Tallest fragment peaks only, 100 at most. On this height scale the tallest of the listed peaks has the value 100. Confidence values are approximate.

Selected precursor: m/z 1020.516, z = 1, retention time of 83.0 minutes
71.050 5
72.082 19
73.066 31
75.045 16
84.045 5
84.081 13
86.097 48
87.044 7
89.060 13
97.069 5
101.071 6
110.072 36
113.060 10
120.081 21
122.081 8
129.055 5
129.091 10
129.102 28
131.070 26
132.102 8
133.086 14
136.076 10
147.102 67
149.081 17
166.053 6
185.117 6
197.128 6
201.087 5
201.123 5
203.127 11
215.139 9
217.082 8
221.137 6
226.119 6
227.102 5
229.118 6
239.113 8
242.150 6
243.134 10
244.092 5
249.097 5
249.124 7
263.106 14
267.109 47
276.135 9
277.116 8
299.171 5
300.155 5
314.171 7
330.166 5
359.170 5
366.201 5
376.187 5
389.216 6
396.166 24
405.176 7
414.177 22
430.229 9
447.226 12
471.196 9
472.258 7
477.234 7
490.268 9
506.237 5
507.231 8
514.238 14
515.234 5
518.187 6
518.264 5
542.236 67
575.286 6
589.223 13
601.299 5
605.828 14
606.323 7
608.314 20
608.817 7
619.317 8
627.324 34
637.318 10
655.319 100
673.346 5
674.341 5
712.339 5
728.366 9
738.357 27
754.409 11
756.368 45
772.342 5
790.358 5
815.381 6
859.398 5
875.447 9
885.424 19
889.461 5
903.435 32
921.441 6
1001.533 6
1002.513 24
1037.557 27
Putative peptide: HEFGAITFV
ID confidence: 0.99
Formula: C49H69N11O13 | Theoretical neutral mass: 1019.5076 Da | Bond coverage: 7 of 8 | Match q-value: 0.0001 | From protein: 5-aminolevulinate synthase, non-specific, mitochondrial (ALAS1, P13196) | Protein positions: 402-410 | Protein's organism: Homo sapiens | Neutral mass: 1019.509 Da | Stretches of unproven order: H1-E2
Peak annotations:
ion	m/z
imm V	72.08
imm E-18	84.05
imm L/I	86.10
imm H	110.07
imm F	120.08
internal IT-18	197.13
internal IT	215.14
a2	239.11
internal GAI	242.15
internal TF	249.12
b2	267.11
internal FGA	276.14
internal EF	277.12
y3	366.20
internal FGAI	389.22
internal EFGA	405.18
b3	414.18
b4	471.20
a5	514.24
b5	542.24
a6	627.32
b6	655.32
b7-18	738.36
y7	754.41
b7	756.37
b8-18	885.42
b8	903.44

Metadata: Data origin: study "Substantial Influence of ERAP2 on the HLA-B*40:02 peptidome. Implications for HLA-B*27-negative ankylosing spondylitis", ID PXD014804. Sampled organism(s): Homo sapiens. The sample: strain: HMy2.C1R transfected with HLA-B*40:02; material: B lymphoblastoid cells; extract: HLA class I-bound peptides (W6/32 immunoaffinity, acid elution). Enzyme: none (no digestion step). Fragment spectra were generated by HCD and measured on Q Exactive.